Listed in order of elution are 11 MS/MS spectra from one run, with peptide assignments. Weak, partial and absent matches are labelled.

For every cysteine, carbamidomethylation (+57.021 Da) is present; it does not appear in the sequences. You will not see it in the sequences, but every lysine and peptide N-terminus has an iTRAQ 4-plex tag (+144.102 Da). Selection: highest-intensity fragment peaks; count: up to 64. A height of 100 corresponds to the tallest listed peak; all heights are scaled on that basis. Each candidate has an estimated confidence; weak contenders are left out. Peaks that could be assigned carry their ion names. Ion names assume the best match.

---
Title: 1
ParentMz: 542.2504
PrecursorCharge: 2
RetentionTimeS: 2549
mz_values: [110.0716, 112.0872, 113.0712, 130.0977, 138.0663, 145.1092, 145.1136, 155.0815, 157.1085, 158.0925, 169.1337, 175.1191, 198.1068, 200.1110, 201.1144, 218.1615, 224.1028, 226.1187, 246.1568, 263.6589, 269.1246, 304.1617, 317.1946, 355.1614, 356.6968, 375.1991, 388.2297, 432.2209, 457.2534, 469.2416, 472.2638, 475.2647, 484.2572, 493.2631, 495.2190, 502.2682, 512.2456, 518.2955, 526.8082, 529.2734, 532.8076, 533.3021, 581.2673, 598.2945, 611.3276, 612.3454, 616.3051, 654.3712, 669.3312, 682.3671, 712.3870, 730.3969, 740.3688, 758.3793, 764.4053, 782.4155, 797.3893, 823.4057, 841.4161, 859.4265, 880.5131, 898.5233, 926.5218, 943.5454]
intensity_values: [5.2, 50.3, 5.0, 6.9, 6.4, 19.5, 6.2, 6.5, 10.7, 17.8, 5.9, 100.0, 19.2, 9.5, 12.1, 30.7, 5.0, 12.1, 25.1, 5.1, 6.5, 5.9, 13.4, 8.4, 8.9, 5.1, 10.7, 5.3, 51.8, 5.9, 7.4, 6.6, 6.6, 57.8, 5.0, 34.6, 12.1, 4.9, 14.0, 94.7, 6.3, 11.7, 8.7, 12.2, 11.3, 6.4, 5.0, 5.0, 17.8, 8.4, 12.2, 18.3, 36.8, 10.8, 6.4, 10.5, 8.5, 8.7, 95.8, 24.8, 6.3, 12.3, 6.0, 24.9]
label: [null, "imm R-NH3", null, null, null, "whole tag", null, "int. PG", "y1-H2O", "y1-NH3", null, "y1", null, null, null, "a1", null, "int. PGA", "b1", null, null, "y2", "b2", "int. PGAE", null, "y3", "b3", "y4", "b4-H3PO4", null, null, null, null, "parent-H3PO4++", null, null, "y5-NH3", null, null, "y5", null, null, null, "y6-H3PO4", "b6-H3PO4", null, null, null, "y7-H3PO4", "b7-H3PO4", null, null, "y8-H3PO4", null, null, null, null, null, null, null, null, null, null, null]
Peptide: TAAS[+79.9663]PGAER
Probability correct: 99%
Backbone bonds with an ion: 8 of 8
Protein: G patch domain-containing protein 8 (Gpatch8, A2A6A1)
Location: 448-456
Residues the ladder does not order: none

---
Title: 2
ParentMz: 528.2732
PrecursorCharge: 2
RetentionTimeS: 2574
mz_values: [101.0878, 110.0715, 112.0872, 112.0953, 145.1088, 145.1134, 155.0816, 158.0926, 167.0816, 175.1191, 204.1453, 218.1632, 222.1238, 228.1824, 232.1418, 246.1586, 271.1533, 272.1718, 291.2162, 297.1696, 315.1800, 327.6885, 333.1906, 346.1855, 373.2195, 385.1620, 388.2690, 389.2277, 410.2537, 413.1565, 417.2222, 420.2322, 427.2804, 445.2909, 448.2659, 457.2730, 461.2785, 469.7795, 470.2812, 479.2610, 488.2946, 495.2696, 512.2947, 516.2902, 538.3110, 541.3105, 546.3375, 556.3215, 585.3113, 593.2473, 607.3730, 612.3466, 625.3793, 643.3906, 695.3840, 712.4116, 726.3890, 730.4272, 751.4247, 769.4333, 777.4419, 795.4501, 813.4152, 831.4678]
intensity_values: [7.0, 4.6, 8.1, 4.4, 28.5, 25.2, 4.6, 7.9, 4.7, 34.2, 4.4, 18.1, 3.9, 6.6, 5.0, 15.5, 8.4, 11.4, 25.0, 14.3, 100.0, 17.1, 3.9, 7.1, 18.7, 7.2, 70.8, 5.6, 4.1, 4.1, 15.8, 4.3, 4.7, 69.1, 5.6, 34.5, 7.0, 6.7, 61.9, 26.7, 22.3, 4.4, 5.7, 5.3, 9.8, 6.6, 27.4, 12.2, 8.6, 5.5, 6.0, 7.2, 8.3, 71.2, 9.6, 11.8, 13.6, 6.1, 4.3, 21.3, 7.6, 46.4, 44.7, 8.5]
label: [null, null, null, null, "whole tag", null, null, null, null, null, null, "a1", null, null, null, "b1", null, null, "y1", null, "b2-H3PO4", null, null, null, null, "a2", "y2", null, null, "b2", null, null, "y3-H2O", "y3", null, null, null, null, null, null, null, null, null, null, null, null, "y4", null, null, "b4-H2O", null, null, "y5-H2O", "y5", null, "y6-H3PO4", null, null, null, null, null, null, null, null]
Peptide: TS[+79.9663]PTGPK
Probability correct: 98%
Backbone bonds with an ion: 6 of 6
Protein: Microtubule-associated protein RP/EB family member 3 (Mapre3, Q6PER3)
Location: 161-167
Residues the ladder does not order: none

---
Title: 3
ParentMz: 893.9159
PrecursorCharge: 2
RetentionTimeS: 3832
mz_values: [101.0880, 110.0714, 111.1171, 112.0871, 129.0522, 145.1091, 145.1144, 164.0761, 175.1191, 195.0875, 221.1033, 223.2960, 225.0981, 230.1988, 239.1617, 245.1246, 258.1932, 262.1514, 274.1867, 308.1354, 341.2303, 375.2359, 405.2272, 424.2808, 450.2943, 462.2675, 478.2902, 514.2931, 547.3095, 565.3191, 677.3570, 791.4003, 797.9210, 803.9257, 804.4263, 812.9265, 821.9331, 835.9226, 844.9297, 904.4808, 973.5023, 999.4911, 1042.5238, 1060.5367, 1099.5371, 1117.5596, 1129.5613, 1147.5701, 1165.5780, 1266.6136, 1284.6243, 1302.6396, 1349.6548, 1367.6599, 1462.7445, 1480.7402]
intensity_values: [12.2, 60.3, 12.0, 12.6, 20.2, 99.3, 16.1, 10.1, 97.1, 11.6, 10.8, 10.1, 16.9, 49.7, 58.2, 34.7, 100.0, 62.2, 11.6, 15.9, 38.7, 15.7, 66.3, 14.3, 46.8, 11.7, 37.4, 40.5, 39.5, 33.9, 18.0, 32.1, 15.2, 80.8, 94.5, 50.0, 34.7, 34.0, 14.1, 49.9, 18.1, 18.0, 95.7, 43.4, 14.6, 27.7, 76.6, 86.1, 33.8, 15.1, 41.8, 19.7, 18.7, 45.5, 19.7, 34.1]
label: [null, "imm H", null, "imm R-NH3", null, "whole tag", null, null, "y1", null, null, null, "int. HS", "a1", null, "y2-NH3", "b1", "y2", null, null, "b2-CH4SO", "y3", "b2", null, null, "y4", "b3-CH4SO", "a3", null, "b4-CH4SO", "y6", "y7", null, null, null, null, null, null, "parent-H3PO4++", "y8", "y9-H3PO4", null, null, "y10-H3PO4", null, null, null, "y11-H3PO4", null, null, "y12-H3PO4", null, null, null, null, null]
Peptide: LM[+15.9949]HSSS[+79.9663]LNNTSISR
Probability correct: 95%
Backbone bonds with an ion: 9 of 13
Protein: Phosphodiesterase (Pde4b, B1AWC9)
Location: 314-327
Residues the ladder does not order: H3-S6, N9-T10

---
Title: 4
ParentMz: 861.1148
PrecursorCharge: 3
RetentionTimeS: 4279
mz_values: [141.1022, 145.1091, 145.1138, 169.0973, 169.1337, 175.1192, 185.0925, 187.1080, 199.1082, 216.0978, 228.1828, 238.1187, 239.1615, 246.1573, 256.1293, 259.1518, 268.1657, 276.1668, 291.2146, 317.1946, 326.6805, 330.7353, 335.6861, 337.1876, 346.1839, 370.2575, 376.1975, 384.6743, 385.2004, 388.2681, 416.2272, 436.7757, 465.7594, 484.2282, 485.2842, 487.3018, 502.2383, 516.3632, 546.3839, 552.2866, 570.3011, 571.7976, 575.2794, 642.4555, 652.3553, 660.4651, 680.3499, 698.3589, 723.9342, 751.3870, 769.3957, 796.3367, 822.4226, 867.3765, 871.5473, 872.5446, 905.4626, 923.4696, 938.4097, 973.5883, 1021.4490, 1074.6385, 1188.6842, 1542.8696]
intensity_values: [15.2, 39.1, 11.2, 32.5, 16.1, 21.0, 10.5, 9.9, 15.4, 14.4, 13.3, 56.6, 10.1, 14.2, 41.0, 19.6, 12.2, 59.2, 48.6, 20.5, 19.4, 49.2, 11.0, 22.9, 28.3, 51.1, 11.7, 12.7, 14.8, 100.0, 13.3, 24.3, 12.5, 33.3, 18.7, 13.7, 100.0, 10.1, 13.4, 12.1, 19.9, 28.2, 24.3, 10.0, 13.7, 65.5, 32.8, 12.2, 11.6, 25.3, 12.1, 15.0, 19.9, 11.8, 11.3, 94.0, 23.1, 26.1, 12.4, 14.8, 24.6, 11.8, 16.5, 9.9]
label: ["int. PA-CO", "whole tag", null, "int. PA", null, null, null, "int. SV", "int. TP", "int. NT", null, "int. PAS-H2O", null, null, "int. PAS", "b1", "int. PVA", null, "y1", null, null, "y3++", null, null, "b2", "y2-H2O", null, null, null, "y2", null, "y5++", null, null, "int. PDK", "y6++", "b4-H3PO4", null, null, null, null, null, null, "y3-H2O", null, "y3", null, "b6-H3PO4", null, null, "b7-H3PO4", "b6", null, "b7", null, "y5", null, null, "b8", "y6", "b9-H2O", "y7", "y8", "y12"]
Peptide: NSSS[+79.9663]PVAATPASVNTTPDKPK
Probability correct: 75%
Not ruled out: NSS[+79.9663]SPVAATPASVNTTPDKPK (prob. 20%)
Protein: Transcription factor HES-1 (Hes1, P35428)
Location: 9-29

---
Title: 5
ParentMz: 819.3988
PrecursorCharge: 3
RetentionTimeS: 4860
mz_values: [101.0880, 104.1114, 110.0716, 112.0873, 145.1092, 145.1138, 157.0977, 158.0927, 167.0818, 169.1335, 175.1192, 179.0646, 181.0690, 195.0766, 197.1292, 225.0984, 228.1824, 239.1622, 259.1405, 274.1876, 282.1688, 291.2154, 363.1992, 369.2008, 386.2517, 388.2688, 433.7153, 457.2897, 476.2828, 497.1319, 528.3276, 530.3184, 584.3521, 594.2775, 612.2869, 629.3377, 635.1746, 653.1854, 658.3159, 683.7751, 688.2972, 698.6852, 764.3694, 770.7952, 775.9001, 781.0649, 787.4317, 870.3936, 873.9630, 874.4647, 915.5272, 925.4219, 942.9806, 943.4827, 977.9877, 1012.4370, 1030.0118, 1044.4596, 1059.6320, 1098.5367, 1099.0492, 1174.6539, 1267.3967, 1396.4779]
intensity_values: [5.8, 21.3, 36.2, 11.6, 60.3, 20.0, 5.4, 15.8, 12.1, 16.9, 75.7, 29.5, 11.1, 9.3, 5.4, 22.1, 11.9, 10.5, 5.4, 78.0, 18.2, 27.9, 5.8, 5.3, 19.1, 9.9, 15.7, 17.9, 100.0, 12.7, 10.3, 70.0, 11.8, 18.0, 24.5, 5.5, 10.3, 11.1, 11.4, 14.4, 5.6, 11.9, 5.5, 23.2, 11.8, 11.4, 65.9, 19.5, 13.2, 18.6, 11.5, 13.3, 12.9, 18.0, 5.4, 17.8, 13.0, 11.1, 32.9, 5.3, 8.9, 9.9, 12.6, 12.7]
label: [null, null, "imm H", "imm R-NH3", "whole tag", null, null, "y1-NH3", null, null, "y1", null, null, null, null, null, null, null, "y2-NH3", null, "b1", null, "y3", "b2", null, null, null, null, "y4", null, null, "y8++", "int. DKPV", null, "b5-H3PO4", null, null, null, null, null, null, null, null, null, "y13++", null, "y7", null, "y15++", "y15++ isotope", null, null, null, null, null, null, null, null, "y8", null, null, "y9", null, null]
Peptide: HSSSS[+79.9663]PVSGTMDKPVDLSTR
Probability correct: 65%
Not ruled out: HSS[+79.9663]SSPVSGTMDKPVDLSTR (prob. 20%); HSSS[+79.9663]SPVSGTMDKPVDLSTR (prob. 10%)
Protein: E3 SUMO-protein ligase RanBP2 (Ranbp2, Q9ERU9)
Location: 2637-2656

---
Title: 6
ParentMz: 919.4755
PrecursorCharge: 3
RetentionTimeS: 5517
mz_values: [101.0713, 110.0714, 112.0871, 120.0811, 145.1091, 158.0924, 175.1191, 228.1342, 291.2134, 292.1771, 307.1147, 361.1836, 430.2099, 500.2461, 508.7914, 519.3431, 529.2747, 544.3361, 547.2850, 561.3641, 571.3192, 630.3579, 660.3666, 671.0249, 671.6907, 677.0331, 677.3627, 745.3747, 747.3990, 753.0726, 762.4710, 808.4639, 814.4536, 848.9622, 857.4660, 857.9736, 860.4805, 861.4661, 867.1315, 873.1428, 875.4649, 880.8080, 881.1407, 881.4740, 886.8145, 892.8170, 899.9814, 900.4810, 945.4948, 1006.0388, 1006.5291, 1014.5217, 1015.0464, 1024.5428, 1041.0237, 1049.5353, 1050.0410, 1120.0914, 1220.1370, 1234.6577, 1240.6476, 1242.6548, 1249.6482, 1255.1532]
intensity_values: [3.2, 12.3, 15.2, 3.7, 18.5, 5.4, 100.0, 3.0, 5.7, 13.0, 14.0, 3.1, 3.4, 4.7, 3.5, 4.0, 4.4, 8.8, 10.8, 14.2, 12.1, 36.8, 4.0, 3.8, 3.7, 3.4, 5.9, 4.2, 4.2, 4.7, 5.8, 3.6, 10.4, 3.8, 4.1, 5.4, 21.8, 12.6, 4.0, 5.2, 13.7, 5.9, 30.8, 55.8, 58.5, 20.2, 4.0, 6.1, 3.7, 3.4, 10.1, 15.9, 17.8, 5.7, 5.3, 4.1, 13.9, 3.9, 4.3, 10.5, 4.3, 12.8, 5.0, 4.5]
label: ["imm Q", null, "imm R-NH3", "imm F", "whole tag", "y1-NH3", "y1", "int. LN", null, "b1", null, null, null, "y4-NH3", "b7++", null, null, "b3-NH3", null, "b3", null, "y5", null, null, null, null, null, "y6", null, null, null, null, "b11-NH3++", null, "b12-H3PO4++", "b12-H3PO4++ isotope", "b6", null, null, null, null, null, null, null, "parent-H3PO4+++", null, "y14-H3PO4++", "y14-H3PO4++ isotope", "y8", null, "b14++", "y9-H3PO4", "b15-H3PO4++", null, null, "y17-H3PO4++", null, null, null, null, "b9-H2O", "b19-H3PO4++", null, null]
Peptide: FIRPSDRNQKNS[+79.9663]LSDLNIDR
Probability correct: 85%
Backbone bonds with an ion: 8 of 19
Protein: Rho GTPase-activating protein 35 (Arhgap35, Q91YM2)
Location: 578-597
Residues the ladder does not order: I2-R3, P4-D6, N8-S12, L13-S14, L16-D19

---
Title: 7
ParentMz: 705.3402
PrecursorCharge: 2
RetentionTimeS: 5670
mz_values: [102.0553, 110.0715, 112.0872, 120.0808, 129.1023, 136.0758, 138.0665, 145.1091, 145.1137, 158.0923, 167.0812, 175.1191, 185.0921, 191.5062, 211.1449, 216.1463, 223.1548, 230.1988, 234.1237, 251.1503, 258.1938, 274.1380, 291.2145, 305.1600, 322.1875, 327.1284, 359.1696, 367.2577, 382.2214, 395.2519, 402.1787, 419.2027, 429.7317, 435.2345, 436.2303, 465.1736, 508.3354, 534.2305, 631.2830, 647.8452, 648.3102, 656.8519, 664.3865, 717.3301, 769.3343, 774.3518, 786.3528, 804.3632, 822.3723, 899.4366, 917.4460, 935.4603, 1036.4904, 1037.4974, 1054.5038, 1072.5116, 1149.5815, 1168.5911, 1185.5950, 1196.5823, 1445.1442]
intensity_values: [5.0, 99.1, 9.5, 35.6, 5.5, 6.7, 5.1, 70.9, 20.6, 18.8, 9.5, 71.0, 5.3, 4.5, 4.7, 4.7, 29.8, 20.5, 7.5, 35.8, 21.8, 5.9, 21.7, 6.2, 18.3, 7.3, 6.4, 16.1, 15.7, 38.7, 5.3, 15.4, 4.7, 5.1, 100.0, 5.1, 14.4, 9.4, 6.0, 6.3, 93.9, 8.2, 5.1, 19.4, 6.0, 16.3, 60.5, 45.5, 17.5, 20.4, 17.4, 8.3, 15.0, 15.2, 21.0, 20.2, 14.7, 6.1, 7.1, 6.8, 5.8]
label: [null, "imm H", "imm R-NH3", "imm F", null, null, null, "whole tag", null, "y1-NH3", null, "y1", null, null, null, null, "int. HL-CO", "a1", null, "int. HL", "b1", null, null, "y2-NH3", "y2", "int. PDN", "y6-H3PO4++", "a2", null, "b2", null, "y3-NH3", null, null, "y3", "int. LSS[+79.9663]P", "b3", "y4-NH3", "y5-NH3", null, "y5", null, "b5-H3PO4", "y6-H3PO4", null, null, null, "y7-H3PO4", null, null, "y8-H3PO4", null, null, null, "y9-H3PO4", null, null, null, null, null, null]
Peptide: LHLSS[+79.9663]PDNFR
Probability correct: 99%
Backbone bonds with an ion: 7 of 9
Protein: Unconventional myosin-VI (Myo6, Q64331)
Location: 263-272
Residues the ladder does not order: S4-S5, P6-D7

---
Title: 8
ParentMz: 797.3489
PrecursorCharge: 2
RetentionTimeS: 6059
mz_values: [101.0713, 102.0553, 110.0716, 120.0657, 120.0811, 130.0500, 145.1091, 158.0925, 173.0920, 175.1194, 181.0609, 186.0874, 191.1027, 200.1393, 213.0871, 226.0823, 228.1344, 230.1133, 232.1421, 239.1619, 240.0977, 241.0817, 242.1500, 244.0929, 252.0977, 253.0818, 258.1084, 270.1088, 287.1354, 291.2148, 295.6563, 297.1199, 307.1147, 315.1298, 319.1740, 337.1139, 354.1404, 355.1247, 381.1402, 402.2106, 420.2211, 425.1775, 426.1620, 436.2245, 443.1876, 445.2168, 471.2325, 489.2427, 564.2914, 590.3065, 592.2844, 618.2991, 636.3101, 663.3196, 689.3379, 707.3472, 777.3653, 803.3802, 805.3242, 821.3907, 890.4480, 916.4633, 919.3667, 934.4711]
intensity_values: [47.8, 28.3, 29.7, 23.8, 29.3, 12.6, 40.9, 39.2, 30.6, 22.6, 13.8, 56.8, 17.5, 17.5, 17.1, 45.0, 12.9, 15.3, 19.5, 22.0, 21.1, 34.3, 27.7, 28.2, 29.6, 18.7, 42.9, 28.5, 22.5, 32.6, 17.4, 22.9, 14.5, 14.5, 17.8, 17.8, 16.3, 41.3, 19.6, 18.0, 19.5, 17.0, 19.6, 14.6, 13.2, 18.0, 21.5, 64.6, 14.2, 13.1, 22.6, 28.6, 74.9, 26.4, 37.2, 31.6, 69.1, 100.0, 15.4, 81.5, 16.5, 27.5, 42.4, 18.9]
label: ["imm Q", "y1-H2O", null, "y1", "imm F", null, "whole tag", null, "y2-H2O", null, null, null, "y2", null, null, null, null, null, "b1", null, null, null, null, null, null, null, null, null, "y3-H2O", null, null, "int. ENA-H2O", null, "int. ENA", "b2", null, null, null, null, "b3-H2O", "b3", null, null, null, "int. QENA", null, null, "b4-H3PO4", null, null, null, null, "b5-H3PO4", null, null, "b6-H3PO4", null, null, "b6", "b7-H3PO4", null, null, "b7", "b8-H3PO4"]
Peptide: SSTS[+79.9663]FANIQENAT
Probability correct: 95%
Backbone bonds with an ion: 7 of 12
Protein: Osteopetrosis-associated transmembrane protein 1 (Ostm1, Q8BGT0)
Location: 326-338
Residues the ladder does not order: S4-A6, I8-N11

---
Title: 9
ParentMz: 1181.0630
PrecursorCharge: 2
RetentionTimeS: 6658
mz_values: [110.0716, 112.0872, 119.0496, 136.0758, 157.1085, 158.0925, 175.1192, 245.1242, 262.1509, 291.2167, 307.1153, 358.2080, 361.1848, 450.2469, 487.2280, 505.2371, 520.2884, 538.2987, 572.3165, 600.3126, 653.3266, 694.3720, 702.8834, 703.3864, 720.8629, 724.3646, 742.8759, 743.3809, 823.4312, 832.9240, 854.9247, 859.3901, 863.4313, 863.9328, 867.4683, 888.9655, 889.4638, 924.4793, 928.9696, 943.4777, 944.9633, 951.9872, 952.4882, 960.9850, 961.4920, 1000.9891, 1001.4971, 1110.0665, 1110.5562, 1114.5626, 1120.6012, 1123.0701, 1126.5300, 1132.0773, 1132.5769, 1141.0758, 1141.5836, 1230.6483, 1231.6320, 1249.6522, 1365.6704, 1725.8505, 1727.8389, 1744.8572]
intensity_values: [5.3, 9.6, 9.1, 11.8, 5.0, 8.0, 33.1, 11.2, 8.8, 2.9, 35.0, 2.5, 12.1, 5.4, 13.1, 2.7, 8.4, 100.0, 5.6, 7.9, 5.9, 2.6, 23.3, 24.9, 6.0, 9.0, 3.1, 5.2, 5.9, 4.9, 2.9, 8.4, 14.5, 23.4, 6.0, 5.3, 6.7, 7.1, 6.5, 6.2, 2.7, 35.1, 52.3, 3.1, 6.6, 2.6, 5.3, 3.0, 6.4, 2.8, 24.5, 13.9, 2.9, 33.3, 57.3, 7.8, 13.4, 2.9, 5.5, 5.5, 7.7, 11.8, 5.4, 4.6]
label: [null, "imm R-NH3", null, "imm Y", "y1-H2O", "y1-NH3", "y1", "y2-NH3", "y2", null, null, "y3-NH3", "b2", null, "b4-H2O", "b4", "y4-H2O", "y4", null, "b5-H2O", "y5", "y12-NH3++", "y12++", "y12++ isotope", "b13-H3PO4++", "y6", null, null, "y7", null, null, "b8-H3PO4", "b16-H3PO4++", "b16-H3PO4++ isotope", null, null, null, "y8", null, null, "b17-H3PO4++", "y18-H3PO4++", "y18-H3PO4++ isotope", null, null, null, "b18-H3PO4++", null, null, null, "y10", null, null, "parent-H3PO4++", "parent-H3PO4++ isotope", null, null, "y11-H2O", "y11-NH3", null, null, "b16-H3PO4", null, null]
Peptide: TDGSIS[+79.9663]GDRQPVTVADYISR
Probability correct: 50%
Not ruled out: TDGS[+79.9663]ISGDRQPVTVADYISR (prob. 50%)
Protein: RNA-binding protein FXR2 (Fxr2, Q9WVR4)
Location: 599-618

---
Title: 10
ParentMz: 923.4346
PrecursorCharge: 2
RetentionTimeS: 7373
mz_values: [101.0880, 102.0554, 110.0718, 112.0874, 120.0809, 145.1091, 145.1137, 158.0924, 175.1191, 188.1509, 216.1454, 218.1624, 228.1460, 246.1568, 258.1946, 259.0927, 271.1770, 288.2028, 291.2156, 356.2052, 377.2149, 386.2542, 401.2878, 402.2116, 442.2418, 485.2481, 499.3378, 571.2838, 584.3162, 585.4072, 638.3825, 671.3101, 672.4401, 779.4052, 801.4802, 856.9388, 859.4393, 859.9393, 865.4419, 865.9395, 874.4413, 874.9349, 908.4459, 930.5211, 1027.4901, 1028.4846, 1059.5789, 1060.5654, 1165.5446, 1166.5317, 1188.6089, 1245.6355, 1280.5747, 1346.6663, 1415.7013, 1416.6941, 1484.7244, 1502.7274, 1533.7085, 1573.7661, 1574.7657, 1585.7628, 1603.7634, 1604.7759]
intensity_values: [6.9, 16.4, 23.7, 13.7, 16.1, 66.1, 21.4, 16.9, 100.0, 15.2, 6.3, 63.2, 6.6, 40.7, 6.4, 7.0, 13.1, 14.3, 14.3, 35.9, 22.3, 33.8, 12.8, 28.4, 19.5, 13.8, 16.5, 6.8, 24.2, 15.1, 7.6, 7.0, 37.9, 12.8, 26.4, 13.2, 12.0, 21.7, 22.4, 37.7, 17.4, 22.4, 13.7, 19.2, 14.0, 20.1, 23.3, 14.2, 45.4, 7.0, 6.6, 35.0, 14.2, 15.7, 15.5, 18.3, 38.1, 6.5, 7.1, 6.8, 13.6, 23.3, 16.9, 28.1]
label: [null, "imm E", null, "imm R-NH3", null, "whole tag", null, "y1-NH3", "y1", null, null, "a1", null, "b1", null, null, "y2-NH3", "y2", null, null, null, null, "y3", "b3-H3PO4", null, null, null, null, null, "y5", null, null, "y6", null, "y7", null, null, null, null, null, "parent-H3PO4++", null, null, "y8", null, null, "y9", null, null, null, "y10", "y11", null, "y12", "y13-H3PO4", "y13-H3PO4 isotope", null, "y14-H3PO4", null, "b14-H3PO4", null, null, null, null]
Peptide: TSS[+79.9663]TGEEEESLAILR
Probability correct: 90%
Backbone bonds with an ion: 12 of 14
Protein: Guanine nucleotide exchange factor DBS (Mcf2l, Q64096)
Location: 619-633
Residues the ladder does not order: S2-S3, L11-A12

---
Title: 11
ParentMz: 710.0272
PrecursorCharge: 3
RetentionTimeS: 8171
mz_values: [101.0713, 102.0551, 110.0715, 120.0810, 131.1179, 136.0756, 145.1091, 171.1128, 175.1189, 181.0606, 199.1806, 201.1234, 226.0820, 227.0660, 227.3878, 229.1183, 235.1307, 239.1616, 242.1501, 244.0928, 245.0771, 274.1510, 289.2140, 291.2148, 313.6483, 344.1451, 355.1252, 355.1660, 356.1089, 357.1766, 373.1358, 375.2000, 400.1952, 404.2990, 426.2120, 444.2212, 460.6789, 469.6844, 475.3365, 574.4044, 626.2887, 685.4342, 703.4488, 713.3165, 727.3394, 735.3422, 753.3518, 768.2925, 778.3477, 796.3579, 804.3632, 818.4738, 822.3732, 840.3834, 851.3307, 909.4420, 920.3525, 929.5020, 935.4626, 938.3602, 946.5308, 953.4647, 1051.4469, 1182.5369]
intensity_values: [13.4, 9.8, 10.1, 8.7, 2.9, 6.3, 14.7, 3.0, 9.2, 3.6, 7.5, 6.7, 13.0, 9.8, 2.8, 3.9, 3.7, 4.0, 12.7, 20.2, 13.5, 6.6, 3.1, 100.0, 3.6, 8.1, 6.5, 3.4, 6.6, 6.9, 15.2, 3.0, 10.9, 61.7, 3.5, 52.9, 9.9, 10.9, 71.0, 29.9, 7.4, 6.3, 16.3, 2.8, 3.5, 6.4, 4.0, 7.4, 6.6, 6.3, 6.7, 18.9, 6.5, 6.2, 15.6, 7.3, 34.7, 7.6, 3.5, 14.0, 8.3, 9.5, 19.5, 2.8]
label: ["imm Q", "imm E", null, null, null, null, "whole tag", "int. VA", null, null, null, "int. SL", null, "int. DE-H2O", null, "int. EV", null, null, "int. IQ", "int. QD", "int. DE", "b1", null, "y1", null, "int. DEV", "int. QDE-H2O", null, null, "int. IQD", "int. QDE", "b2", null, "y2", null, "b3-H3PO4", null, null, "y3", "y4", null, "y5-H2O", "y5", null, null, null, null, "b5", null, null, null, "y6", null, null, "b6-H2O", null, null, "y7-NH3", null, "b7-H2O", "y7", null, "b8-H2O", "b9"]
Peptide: ETS[+79.9663]PETSLIQDEVALK
Probability correct: 98%
Backbone bonds with an ion: 10 of 15
Protein: Microtubule-associated protein 2 (Map2, P20357)
Location: 1159-1174
Residues the ladder does not order: S3-E5, T6-I9

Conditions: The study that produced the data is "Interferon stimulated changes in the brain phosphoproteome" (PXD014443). The sample was obtained from Mus musculus. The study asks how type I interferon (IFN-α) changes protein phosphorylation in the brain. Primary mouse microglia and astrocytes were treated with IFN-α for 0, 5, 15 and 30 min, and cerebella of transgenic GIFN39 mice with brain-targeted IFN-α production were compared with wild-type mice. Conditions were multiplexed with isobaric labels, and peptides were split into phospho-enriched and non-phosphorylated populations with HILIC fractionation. Recorded for this sample: material: primary astrocytes; extract: singly phosphorylated peptides; fraction: 2. Enzyme used for proteolysis: trypsin. Run on Q Exactive.